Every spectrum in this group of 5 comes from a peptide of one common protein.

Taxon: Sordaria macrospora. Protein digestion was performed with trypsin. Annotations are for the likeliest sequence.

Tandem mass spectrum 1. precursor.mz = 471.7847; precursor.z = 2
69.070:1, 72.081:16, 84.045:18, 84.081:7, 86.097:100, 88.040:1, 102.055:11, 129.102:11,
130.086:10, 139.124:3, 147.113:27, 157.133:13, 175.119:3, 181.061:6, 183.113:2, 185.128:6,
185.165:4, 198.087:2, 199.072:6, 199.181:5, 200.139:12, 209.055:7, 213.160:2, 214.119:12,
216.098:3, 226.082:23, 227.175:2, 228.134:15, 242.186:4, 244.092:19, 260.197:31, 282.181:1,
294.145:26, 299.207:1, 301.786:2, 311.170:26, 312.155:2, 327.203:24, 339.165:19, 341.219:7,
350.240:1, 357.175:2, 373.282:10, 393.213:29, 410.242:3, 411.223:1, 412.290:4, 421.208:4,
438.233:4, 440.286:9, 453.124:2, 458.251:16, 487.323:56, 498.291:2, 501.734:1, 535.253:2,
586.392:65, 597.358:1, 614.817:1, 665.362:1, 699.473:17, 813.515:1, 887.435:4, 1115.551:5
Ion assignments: y1 +K 147.113, y2 +L 260.197, y3 +I 373.282, y4 +N 487.323, y5 +V 586.392, y6 +I 699.473, y6^2 350.240, y7 +N 813.515, b2 +EN 244.092, b3 +I 357.175, y1-H2O 129.102, y1-NH3 130.086, y2-H2O 242.186, b2-H2O 226.082, b3-H2O 339.165, b4-H2O 438.233, b6-H2O 665.362, a1 102.055, a2 216.098, internal-IV-CO 185.165, internal-IL-CO 199.181, internal-NI-CO 200.139, internal-IV 213.160, internal-VN 214.119, internal-IL 227.175, internal-NI 228.134, internal-NIV 327.203, internal-NIL 341.219, internal-IVNI 440.286, immonium V 72.081, immonium E-H2O 84.045, immonium K-NH3 84.081, immonium L/I 86.097
Suggested sequence: ENIVNILK
Est. probability: 0.99

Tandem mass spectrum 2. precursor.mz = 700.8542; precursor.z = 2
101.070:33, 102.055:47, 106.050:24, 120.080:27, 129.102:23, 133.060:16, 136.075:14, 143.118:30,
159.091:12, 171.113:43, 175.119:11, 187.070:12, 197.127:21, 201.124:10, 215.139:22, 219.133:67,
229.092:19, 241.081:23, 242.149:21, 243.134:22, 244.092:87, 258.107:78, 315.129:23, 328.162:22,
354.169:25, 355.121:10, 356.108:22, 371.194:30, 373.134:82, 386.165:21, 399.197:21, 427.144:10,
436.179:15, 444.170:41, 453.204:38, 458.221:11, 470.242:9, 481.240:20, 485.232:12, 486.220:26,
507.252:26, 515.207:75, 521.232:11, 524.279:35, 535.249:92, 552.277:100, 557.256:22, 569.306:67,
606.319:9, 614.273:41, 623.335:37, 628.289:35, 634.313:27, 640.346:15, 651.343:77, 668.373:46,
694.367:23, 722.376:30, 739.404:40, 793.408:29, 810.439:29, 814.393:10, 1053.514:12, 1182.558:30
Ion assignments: y1 +S 106.050, y2 +L 219.133, b2 +GL 171.113, b3 +A 242.149, b5 +NN 470.242, b6 +V 569.306, b7 +V 668.373, b8 +A 739.404, b9 +A 810.439, b11 +DQ 1053.514, b12 +E 1182.558, y2-H2O 201.124, y4-H2O 458.221, y8-H2O 814.393, b5-NH3 453.204, b6-NH3 552.277, b7-NH3 651.343, b8-NH3 722.376, b9-NH3 793.408, a2 143.118, internal-AAD 258.107, internal-ADQ 315.129, internal-NNV 328.162, internal-QEL 371.194, internal-DQE 373.134, internal-AADQ 386.165, internal-ANNV 399.197, internal-ADQE 444.170, internal-DQEL 486.220, immonium Q 101.070, immonium E 102.055
Suggested sequence: GLANNVVAADQELS
Est. probability: 0.99

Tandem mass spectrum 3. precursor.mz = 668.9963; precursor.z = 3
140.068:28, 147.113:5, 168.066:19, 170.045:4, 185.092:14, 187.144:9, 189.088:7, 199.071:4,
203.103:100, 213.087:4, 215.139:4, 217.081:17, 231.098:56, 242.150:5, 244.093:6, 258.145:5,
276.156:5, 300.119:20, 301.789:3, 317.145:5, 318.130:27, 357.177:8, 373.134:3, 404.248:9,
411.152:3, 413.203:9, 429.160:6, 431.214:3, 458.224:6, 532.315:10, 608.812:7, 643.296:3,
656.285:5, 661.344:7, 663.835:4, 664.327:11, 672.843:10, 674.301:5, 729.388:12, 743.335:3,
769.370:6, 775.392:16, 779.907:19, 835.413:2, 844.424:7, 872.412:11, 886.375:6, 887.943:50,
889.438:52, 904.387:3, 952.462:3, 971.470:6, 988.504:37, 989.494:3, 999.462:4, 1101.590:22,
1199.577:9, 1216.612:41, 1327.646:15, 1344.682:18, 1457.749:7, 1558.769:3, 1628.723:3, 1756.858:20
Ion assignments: y1 +K 147.113, y2 +E 276.156, y3 +K 404.248, y4 +Q 532.315, y5 +E 661.344, y6 +N 775.392, y7 +N 889.438, y8 +V 988.504, y9 +L 1101.590, y10 +D 1216.612, y10^2 608.812, y11 +Q 1344.682, y11^2 672.843, y12 +L 1457.749, y12^2 729.388, y13^2 +T 779.907, y14^2 +E 844.424, y15^2 +S 887.943, y16^2 +E 952.462, b2 +TE 231.098, b3 +S 318.130, b8 904.387, y2-H2O 258.145, y7-NH3 872.412, y8-NH3 971.470, y10-NH3 1199.577, y11-NH3 1327.646, y11-H2O^2 663.835, y11-NH3^2 664.327, y14-H2O^2 835.413, y15-H2O 1756.858, b2-H2O 213.087, b3-H2O 300.119, b4-H2O 429.160, b6-H2O 643.296, b8-H2O 886.375, b9-H2O 999.462, a2 203.103, internal-TL-CO 187.144, internal-ES-CO 189.088, internal-ES-H2O 199.071, internal-TL 215.139, internal-ES 217.081, internal-LQ 242.150, internal-QD 244.093, internal-LQD 357.177, internal-SETL 431.214, internal-TLQD 458.224
Suggested sequence: TESETLQDLVNNEQKEK
Est. probability: 0.99

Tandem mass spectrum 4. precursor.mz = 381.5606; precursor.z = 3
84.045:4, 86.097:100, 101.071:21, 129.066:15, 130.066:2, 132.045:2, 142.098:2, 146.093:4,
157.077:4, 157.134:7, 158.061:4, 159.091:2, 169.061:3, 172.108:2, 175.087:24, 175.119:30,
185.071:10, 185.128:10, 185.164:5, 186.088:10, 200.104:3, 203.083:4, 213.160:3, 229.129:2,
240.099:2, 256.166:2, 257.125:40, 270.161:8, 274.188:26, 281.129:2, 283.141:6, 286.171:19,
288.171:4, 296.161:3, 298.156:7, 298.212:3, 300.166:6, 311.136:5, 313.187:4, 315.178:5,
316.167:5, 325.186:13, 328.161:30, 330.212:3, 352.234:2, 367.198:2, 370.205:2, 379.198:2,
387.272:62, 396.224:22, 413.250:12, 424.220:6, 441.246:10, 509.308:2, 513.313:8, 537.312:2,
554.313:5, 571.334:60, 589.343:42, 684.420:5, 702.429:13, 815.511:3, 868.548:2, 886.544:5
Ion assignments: y1 +R 175.119, y2 +V 274.188, y3 +L 387.272, y4 +W(+15.99) 589.343, y5 +L 702.429, y6 +L 815.511, y7 +A 886.544, b2 +AG 129.066, b3 +Q 257.125, b4 +A 328.161, b5 +L 441.246, y4-H2O 571.334, b3-NH3 240.099, b4-NH3 311.136, b5-NH3 424.220, a2 101.071, a3 229.129, a4 300.166, a5 413.250, internal-AL-CO 157.134, internal-QA-CO 172.108, internal-AL 185.128, internal-LV-CO 185.164, internal-GQ 186.088, internal-QA 200.104, internal-LV 213.160, internal-LW(+15.99)-CO 288.171, internal-ALL 298.212, internal-QAL 313.187, internal-LW(+15.99) 316.167, immonium Q-NH3 84.045, immonium L/I 86.097, immonium W 159.091
Suggested sequence: AGQALLW(+15.99)LVR
Est. probability: 0.90

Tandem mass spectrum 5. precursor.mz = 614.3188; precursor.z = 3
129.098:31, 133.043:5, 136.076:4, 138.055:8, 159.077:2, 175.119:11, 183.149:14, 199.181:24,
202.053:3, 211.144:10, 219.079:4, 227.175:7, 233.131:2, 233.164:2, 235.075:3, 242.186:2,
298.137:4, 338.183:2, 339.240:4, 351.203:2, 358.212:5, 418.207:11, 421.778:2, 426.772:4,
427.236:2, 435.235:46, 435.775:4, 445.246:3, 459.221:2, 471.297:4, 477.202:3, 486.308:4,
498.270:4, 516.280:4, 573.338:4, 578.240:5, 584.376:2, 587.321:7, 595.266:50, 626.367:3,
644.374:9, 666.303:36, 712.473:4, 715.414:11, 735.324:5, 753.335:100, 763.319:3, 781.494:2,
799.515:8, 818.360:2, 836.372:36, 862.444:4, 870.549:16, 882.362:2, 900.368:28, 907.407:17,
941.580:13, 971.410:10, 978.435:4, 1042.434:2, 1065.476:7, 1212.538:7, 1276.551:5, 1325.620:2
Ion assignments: y1 +R 175.119, y2 +Y 338.183, y3 +P 435.235, y4 +C(+57.02) 595.266, y4^2 298.137, y5 +A 666.303, y6 +S 753.335, y7 +M(+15.99) 900.368, y8 +A 971.410, y9 +A 1042.434, y11 +FS 1276.551, b2 +LI 227.175, b6 712.473, b7 +S 799.515, b8 +A 870.549, b8^2 435.775, b9 +A 941.580, b9^2 471.297, y3-NH3 418.207, y4-NH3 578.240, y6-H2O 735.324, y7-CH4SO 836.372, y7-H2O 882.362, y8-CH4SO 907.407, y8-H2O^2 477.202, y10-CH4SO 1065.476, b7-H2O 781.494, b8-H2O^2 426.772, a2 199.181, internal-SA 159.077, internal-PI-CO 183.149, internal-PI 211.144, internal-AM(+15.99) 219.079, internal-M(+15.99)S 235.075, internal-IK 242.186, internal-IKP 339.240, internal-PIF 358.212, internal-PIFS 445.246, internal-KPIF 486.308, internal-PIFSA 516.280, internal-PIFSAA 587.321, immonium C(cam) 133.043, immonium Y 136.076
Suggested sequence: LIKPIFSAAM(+15.99)SAC(+57.02)PYR
Est. probability: 0.99

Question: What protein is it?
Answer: Glycolipid transfer protein domain-containing protein (SMACR_01205, A0A8S8ZVZ2).

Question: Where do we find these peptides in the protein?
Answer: TESETLQDLVNNEQKEK (80-96), AGQALLWLVR (100-109), GLANNVVAADQELS (117-130), LIKPIFSAAMSACPYR (148-163), ENIVNILK (189-196).

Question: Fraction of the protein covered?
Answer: Sequence coverage: 65/206 residues, 32%.